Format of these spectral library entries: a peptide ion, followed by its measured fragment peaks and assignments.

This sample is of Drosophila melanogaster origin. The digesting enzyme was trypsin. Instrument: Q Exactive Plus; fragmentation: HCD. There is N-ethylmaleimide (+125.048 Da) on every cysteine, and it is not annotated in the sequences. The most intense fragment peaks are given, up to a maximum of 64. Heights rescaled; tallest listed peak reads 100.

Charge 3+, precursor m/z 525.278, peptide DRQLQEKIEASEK
110.072; 26 | 120.081; 5 | 129.102; 100 <y1-H2O> | 130.086; 28 <y1-NH3>
147.113; 44 <y1> | 175.119; 5 | 199.071; 5 | 201.124; 9
219.080; 5 | 240.134; 23 | 243.134; 5 <IE internal> | 258.145; 9 <y2-H2O>
338.680; 7 <y6 2+> | 357.688; 24 | 363.186; 8 <y3> | 371.685; 9
380.198; 12 | 400.194; 10 <b3> | 402.727; 8 <y7 2+> | 407.699; 9
416.216; 5 <y4-H2O> | 434.224; 20 <y4> | 435.714; 21 | 486.240; 5
486.936; 35 <y12 3+> | 495.945; 5 | 497.279; 8 <b8-H2O 2+> | 497.780; 9 <b8-H2O 2+ 13C>
504.223; 9 | 506.284; 20 <b8 2+> | 513.278; 34 <b4> | 513.605; 5
519.252; 8 | 519.284; 14 | 519.581; 14 | 519.615; 24
519.917; 16 | 530.304; 8 | 534.266; 8 | 545.259; 6 <y5-H2O>
563.267; 31 <y5> | 570.806; 9 <b9 2+> | 578.277; 11 | 603.291; 13
605.305; 20 | 606.317; 7 <b10 2+> | 641.336; 40 <b5> | 676.352; 47 <y6>
689.312; 5 | 695.369; 5 | 704.340; 30 | 714.364; 13 <b12 2+>
716.371; 6 | 723.366; 11 | 742.366; 22 | 753.358; 7 <b6-NH3>
759.391; 7 | 770.379; 45 <b6> | 787.407; 8 <prec 2+> | 804.446; 14 <y7>
820.392; 8 | 832.397; 15 | 898.476; 12 <b7> | 933.488; 10 <y8>
Confidence: almost certain, 99%

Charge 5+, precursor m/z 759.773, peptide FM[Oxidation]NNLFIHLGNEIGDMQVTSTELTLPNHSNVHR
260.106; 13 <MQ internal> | 295.112; 11 <b2> | 299.062; 6 | 312.178; 6 <y2>
480.742; 29 <y8 2+> | 501.759; 6 | 514.253; 6 | 520.596; 8
537.285; 10 <y9 2+> | 557.285; 8 | 560.932; 6 | 587.808; 16 <y10 2+>
612.322; 9 <y5> | 615.301; 6 | 636.282; 9 <b5> | 644.351; 19 <y11 2+>
644.852; 23 <y11 2+ 13C> | 659.326; 7 <b11 2+> | 704.353; 6 | 708.870; 26 <y12 2+>
709.851; 6 | 710.359; 7 | 723.847; 40 <b12 2+> | 731.016; 6
731.350; 9 | 743.347; 7 | 749.378; 7 <y6> | 761.377; 12
769.355; 6 | 780.387; 16 <b13 2+> | 784.901; 7 | 796.864; 7
802.911; 42 <y14 2+> | 809.403; 7 | 834.432; 8 | 835.422; 13
836.389; 6 | 844.426; 9 <y15-H2O 2+> | 853.434; 100 <y15 2+> | 857.903; 10 <b15-NH3 2+>
863.429; 7 <y7> | 866.412; 73 <b15 2+> | 870.914; 10 | 871.431; 8
885.462; 6 | 889.459; 7 | 894.463; 7 <y16-NH3 2+> | 896.432; 6 <b7>
902.968; 46 <y16 2+> | 931.937; 10 <b16 2+> | 940.947; 7 | 944.964; 8
949.472; 7 <prec 4+> | 958.490; 9 <y17-NH3 2+> | 960.476; 88 <y8> | 966.997; 15 <y17 2+>
995.962; 20 <b17 2+> | 1002.518; 7 | 1032.536; 14 | 1045.501; 6 <b18 2+>
1073.562; 13 <y9> | 1096.545; 11 | 1174.611; 15 <y10> | 1437.713; 9
Confidence: almost certain, 99%

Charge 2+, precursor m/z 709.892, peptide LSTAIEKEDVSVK
101.072; 16 | 120.081; 15 | 129.102; 82 <y1-H2O> | 130.087; 25 <y1-NH3>
136.076; 12 | 147.113; 80 <y1> | 150.891; 9 | 155.118; 11
173.129; 18 <a2> | 175.119; 28 | 187.144; 9 | 201.124; 21 <b2>
230.115; 11 | 233.132; 10 | 239.139; 13 | 240.135; 18 <EK-H2O internal>
242.113; 14 | 246.182; 20 <y2> | 258.145; 11 <EK internal> | 266.150; 11
284.160; 38 <b3-H2O> | 302.171; 10 <b3> | 333.214; 19 <y3> | 355.197; 39 <b4-H2O>
373.208; 50 <b4> | 432.282; 72 <y4> | 458.300; 21 | 472.239; 11 <KEDV internal>
484.546; 9 | 506.279; 8 | 547.311; 11 <y5> | 554.274; 10
559.308; 32 <y10 2+> | 579.811; 9 | 600.830; 32 <y11-H2O 2+> | 601.285; 13
609.833; 77 <y11 2+> | 627.833; 12 <b12-H2O 2+> | 653.349; 80 <y12 2+> | 658.341; 14 <y6-H2O>
664.356; 9 | 665.343; 8 | 676.355; 19 <y6> | 677.871; 67
691.881; 15 | 700.886; 35 <prec-H2O 2+> | 746.435; 10 | 769.375; 11
804.447; 48 <y7> | 850.753; 12 | 850.837; 8 | 916.957; 16
933.487; 100 <y8> | 946.466; 20 | 987.499; 45 <b9> | 1029.569; 9
1046.574; 64 <y9> | 1086.573; 9 <b10> | 1117.615; 20 <y10> | 1155.600; 10 <b11-H2O>
1158.612; 10 | 1218.658; 18 <y11> | 1305.685; 10 <y12> | 1467.746; 9
Confidence: almost certain, 99%